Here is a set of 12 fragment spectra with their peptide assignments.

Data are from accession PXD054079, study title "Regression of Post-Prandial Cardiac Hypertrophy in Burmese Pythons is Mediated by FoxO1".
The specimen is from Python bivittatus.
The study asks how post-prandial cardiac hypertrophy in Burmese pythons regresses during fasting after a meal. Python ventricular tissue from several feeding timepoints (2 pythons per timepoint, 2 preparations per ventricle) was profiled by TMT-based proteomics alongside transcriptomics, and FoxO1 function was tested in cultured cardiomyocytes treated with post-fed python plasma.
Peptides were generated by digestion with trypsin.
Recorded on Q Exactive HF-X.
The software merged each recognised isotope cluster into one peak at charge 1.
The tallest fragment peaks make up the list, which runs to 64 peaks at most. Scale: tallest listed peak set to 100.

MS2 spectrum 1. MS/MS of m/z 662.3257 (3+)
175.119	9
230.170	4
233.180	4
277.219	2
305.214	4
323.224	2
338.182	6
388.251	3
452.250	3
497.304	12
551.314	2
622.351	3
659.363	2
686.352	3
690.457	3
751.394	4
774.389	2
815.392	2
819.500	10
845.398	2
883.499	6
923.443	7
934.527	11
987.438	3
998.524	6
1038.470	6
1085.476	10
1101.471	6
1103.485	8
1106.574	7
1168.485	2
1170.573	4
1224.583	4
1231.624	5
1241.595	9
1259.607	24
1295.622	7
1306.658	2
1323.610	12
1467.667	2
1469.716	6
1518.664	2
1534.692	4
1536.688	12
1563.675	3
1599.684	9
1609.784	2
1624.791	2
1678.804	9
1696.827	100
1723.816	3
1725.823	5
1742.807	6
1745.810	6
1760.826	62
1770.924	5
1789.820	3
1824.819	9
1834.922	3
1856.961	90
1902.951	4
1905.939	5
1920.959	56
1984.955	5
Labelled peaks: y1 175.119 | whole tag 305.214 | b1 452.250 | b2-CH4SO 551.314 | b3-CH4SO 622.351 | b3 686.352 | y3-CH4SO 690.457 | b4-CH4SO 751.394 | b4 815.392 | y4-CH4SO 819.500 | y4 883.499 | b6-CH4SO 923.443 | y5-CH4SO 934.527 | b6 987.438 | y5 998.524 | b7-CH4SO 1038.470 | y7-CH4SO 1106.574 | y7 1170.573 | y9-CH4SO 1306.658 | y10-CH4SO 1469.716 | prec 1984.955
Sequence: (+304.21)-M(+15.99)YAEGDDEM(+15.99)K(+304.21)R [90%]

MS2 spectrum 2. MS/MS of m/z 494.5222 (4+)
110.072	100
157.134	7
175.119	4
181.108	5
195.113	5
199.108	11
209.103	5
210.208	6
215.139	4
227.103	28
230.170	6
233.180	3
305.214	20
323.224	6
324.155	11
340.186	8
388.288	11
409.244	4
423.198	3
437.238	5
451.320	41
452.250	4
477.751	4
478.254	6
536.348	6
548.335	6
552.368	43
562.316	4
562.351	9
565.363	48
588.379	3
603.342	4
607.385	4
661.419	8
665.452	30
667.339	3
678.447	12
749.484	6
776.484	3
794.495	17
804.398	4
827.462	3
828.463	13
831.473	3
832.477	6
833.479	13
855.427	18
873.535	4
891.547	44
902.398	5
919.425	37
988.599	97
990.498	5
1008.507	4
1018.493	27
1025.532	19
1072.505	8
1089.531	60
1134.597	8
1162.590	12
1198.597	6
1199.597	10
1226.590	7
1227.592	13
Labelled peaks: imm H 110.072 | whole tag 305.214 | int(HDVA) 423.198 | y1 451.320 | b1 452.250 | y2-NH3 548.335 | y2 565.363 | b3-CH4SO 603.342 | y3-NH3 661.419 | b3 667.339 | y3 678.447 | y4 749.484 | b4 804.398 | b5-CH4SO 855.427 | b5-NH3 902.398 | b5 919.425 | a6 990.498 | b6 1018.493 | b7-CH4SO 1025.532 | b7-NH3 1072.505 | b7 1089.531 | b8-CH4SO 1162.590 | a8 1198.597 | b8 1226.590
Sequence: (+304.21)-M(+15.99)TNHDVAHAINK(+304.21) [99%]

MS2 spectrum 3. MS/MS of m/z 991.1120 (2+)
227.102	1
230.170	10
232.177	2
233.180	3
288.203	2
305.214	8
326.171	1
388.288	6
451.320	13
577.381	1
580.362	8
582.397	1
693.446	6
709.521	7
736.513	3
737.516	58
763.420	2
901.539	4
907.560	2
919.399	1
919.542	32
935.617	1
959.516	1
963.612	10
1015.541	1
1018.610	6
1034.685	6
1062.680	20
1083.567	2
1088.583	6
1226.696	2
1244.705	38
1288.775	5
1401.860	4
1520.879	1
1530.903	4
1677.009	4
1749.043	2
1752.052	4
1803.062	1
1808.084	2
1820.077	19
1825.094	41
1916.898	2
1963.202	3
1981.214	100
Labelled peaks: int(PE) 227.102 | whole tag 305.214 | int(PEV) 326.171 | y1 451.320 | y2 580.362 | y3 693.446 | a1 709.521 | b1 737.516 | y5-H2O 901.539 | y5 919.542 | a3 935.617 | b3 963.612 | y6 1018.610 | a4 1034.685 | b4 1062.680 | y8-H2O 1226.696 | y8 1244.705 | b6 1288.775 | b7 1401.860 | b8 1530.903 | prec 1981.214
Sequence: (+304.21)-K(+304.21)PEVPEIEK(+304.21) [99%]

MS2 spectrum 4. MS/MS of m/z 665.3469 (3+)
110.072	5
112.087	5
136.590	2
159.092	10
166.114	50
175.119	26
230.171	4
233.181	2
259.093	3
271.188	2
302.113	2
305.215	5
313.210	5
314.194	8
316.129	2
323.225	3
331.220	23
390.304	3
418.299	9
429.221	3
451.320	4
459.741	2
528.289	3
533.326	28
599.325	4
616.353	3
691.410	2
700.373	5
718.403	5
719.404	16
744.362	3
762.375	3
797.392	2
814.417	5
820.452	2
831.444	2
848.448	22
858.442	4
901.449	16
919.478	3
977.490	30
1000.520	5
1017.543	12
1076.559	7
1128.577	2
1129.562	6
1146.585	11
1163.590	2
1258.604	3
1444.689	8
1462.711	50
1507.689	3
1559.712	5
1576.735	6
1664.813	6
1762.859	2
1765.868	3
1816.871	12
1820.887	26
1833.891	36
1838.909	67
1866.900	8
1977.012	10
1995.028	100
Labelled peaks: imm R-NH3 112.087 | imm W 159.092 | y2^2 166.114 | y1 175.119 | int(EE) 259.093 | int(DW) 302.113 | whole tag 305.215 | y2-H2O 313.210 | y2-NH3 314.194 | int(WE) 316.129 | y2 331.220 | a1 390.304 | b1 418.299 | y3-NH3 429.221 | y8^2 459.741 | y4-NH3 528.289 | b2 533.326 | y5-NH3 599.325 | y5 616.353 | a3 691.410 | y6-NH3 700.373 | b3 719.404 | y7-NH3 814.417 | a4 820.452 | y7 831.444 | b4 848.448 | y8-NH3 901.449 | b5 977.490 | y9-NH3 1000.520 | y9 1017.543 | b6 1076.559 | y10-H2O 1128.577 | y10-NH3 1129.562 | y10 1146.585 | b7 1163.590 | y11-NH3 1258.604 | y12-NH3 1444.689 | y13-NH3 1559.712 | y13 1576.735
Sequence: (+304.21)-IDWEEVSNTAVDRR [99%]

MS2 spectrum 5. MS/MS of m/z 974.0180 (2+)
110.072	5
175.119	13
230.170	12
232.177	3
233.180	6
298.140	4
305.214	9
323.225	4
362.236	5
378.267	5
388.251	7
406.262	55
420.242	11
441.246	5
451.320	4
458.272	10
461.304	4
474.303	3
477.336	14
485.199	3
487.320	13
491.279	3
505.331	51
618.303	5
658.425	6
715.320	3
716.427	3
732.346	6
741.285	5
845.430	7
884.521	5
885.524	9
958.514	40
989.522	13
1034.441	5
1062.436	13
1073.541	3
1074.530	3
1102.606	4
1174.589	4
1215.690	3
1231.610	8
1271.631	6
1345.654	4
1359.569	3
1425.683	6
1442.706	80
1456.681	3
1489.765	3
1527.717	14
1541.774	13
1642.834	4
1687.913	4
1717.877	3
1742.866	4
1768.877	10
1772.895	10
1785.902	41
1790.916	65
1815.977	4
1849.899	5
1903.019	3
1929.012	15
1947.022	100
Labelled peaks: y1 175.119 | whole tag 305.214 | a1 378.267 | b1 406.262 | y4-NH3 441.246 | y4 458.272 | a2 477.336 | int(PNGTD) 485.199 | b2-H2O 487.320 | b2 505.331 | y5 618.303 | y6-NH3 715.320 | b4 716.427 | y6 732.346 | y7 845.430 | y8 958.514 | b7 989.522 | y9 1073.541 | b8 1102.606 | y10 1174.589 | b9 1215.690 | y11 1231.610 | y12 1345.654 | y13-NH3 1425.683 | y13 1442.706 | b11 1489.765 | y14 1541.774 | prec 1947.022
Sequence: (+304.21)-TVPNGTDILNC(+57.02)PVSR [99%]

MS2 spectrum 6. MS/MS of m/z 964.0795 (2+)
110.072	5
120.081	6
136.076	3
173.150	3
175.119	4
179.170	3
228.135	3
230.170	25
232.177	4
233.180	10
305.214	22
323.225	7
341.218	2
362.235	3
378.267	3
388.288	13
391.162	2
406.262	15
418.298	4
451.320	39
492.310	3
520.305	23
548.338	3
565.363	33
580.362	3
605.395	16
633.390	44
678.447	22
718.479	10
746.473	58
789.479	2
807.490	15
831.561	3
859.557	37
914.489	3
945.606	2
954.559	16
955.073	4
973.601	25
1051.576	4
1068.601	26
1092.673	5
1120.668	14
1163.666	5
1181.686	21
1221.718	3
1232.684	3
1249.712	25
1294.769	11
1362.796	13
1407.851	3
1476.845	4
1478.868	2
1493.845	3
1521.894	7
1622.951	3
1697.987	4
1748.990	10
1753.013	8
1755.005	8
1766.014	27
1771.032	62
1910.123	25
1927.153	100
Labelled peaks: imm F 120.081 | int(NL) 228.135 | whole tag 305.214 | int(NLL) 341.218 | a1 378.267 | int(NFE) 391.162 | b1 406.262 | y1 451.320 | a2 492.310 | b2 520.305 | y2-NH3 548.338 | y2 565.363 | a3 605.395 | b3 633.390 | y3 678.447 | a4 718.479 | b4 746.473 | y4-H2O 789.479 | y4 807.490 | a5 831.561 | b5 859.557 | a6 945.606 | y5 954.559 | prec-H2O^2 955.073 | b6 973.601 | y6-NH3 1051.576 | y6 1068.601 | a7 1092.673 | b7 1120.668 | y7-H2O 1163.666 | y7 1181.686 | a8 1221.718 | b8-NH3 1232.684 | b8 1249.712 | y8 1294.769 | b9 1362.796 | y9 1407.851 | b10 1476.845 | y10 1521.894 | prec 1927.153
Sequence: (+304.21)-TNLLLNFEINK(+304.21) [99%]

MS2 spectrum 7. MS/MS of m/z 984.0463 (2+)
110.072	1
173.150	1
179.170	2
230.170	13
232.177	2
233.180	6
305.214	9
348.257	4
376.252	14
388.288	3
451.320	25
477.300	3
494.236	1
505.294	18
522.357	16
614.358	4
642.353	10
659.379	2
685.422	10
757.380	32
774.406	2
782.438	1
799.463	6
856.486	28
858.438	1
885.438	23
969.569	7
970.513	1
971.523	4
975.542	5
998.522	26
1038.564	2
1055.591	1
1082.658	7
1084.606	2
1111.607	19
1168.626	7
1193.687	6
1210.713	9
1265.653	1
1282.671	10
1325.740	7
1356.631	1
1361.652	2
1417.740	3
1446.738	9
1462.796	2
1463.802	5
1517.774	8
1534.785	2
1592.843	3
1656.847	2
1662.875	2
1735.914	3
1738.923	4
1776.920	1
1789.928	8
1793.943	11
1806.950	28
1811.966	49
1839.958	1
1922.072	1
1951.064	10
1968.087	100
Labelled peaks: imm H 110.072 | whole tag 305.214 | a1 348.257 | b1 376.252 | y1 451.320 | a2 477.300 | int(HDQL) 494.236 | b2 505.294 | y2 522.357 | a3 614.358 | b3 642.353 | y3 685.422 | b4 757.380 | y4-NH3 782.438 | y4 799.463 | y5 856.486 | b5 885.438 | y6 969.569 | prec-NH3^2 975.542 | b6 998.522 | y7 1082.658 | b7 1111.607 | b8 1168.626 | y8-NH3 1193.687 | y8 1210.713 | b9-NH3 1265.653 | b9 1282.671 | y9 1325.740 | y10 1462.796
Sequence: (+304.21)-AEHDQLLGNYAK(+304.21) [99%]

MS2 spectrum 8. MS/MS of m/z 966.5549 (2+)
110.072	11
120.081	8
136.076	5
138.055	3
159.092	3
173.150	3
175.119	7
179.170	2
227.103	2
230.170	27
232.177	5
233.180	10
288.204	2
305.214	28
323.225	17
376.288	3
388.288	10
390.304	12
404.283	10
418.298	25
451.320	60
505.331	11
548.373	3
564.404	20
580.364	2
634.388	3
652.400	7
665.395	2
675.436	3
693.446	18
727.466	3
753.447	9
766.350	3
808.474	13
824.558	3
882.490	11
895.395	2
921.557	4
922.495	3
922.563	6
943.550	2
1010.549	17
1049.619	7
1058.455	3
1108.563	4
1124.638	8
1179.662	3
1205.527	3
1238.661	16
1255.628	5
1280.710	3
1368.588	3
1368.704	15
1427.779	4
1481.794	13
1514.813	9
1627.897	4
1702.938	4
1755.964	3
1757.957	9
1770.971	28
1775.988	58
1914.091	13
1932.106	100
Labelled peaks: imm F 120.081 | whole tag 305.214 | a1 376.288 | b1 404.283 | y1 451.320 | y2 564.404 | b3 665.395 | y4 824.558 | b5 922.495 | b7 1108.563 | b8 1255.628 | b9 1368.704 | b10 1481.794 | prec 1932.106
Sequence: (+304.21)-VFNQEGEFLLK(+304.21) [90%]

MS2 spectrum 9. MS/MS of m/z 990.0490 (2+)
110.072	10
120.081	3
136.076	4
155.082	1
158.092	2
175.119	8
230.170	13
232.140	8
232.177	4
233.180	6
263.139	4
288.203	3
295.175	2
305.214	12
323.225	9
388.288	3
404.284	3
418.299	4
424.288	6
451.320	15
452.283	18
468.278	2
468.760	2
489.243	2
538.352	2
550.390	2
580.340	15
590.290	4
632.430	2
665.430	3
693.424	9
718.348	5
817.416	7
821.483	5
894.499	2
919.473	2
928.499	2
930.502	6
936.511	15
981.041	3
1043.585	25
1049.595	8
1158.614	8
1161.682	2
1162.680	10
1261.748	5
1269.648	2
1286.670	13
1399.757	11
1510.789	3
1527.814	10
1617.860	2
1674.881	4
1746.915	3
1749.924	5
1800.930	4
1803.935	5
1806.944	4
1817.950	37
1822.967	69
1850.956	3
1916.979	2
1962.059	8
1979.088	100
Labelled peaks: imm F 120.081 | y1-NH3 158.092 | y1 175.119 | y2 232.140 | whole tag 305.214 | a1 424.288 | b1 452.283 | y4 489.243 | b2 580.340 | y5 590.290 | a3 665.430 | b3 693.424 | y6 718.348 | y7 817.416 | b4 821.483 | y8 930.502 | b5 936.511 | prec-H2O^2 981.041 | y9 1043.585 | b6 1049.595 | y10 1158.614 | b7 1162.680 | b8 1261.748 | y11-NH3 1269.648 | y11 1286.670 | y12 1399.757 | y13-NH3 1510.789 | y13 1527.814 | prec 1979.088
Sequence: (+304.21)-FQIQDIIVQTQEGR [99%]

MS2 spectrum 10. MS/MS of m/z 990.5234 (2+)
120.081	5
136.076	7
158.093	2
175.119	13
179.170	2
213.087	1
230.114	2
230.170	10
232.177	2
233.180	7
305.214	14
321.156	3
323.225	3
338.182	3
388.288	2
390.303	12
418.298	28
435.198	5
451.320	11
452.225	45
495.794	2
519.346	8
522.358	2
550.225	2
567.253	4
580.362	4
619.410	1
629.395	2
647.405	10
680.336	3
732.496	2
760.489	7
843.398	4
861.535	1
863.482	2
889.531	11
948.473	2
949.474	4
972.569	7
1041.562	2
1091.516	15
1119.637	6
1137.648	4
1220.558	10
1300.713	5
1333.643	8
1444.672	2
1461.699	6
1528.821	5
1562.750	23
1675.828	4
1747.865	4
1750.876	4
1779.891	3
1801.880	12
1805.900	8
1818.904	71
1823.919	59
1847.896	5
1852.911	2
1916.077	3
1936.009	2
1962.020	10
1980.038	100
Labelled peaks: imm F 120.081 | imm Y 136.076 | y1-NH3 158.093 | y1 175.119 | int(TQ) 230.114 | whole tag 305.214 | y2-NH3 321.156 | y2 338.182 | a1 390.303 | b1 418.298 | y3-NH3 435.198 | y3 452.225 | b2 519.346 | y4-NH3 550.225 | y4 567.253 | a3 619.410 | b3-H2O 629.395 | b3 647.405 | y5 680.336 | a4 732.496 | b4 760.489 | y6 843.398 | a5 861.535 | b5 889.531 | b6-H2O 972.569 | y8 1091.516 | b7-H2O 1119.637 | b7 1137.648 | y9 1220.558 | b8 1300.713 | y10 1333.643 | y11-NH3 1444.672 | y11 1461.699 | b10 1528.821 | y12 1562.750 | prec 1980.038
Sequence: (+304.21)-LTQLETFYIDNYR [99%]

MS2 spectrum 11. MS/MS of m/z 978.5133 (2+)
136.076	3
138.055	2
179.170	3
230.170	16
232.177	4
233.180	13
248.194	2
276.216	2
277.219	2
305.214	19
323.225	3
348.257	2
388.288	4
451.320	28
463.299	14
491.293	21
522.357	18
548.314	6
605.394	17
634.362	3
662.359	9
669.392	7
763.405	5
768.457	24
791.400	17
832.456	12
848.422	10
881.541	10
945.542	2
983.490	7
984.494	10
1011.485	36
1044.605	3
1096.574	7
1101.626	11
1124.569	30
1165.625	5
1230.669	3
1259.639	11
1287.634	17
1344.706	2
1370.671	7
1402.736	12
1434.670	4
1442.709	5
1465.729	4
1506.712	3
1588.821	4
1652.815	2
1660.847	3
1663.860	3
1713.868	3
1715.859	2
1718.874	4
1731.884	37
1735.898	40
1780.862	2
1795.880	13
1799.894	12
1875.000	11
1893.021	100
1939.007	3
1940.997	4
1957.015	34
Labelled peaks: imm Y 136.076 | whole tag 305.214 | y1 451.320 | a1 463.299 | b1 491.293 | y2 522.357 | b2 548.314 | y3-CH4SO 605.394 | a3 634.362 | b3 662.359 | y3 669.392 | a4 763.405 | y4-CH4SO 768.457 | b4 791.400 | y4 832.456 | b5 848.422 | y5-CH4SO 881.541 | y5 945.542 | a6 983.490 | b6 1011.485 | y6-CH4SO 1044.605 | a7 1096.574 | y7-CH4SO 1101.626 | b7 1124.569 | y7 1165.625 | y8-CH4SO 1230.669 | a8 1259.639 | b8 1287.634 | y9-CH4SO 1344.706 | b9-CH4SO 1370.671 | b9 1434.670 | y10 1465.729
Sequence: (+304.21)-WGNEGYIYM(+15.99)AK(+304.21) [99%]

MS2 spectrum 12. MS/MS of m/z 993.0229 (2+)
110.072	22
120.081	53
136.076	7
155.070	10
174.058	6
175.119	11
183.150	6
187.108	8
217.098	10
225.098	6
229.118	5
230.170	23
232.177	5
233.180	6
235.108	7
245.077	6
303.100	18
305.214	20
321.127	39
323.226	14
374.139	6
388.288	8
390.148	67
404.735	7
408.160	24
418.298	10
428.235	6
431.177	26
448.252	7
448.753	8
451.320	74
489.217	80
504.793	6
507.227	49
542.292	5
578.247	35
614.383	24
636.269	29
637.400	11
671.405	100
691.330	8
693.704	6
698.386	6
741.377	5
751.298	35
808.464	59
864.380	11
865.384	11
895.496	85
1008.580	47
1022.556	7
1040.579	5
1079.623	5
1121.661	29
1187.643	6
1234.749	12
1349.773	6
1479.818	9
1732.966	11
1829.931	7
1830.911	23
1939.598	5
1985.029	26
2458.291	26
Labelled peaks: imm H 110.072 | imm F 120.081 | imm Y 136.076 | b1 174.058 | int(SV) 187.108 | int(FS-H2O) 217.098 | int(SH) 225.098 | int(VE) 229.118 | int(FS) 235.108 | int(ED) 245.077 | whole tag 305.214 | b2 321.127 | b3-H2O 390.148 | b3 408.160 | int(SVED) 431.177 | y1 451.320 | b4-H2O 489.217 | b4 507.227 | y2 614.383 | b5 636.269 | y3 671.405 | b6 751.298 | y4 808.464 | b7 864.380 | b7 M+1 865.384 | y5 895.496 | y6 1008.580 | y7 1121.661 | y8 1234.749 | y9 1349.773 | prec 1985.029
Sequence: (+42.01)-MFSVEDLLISHGYK(+304.21) [99%]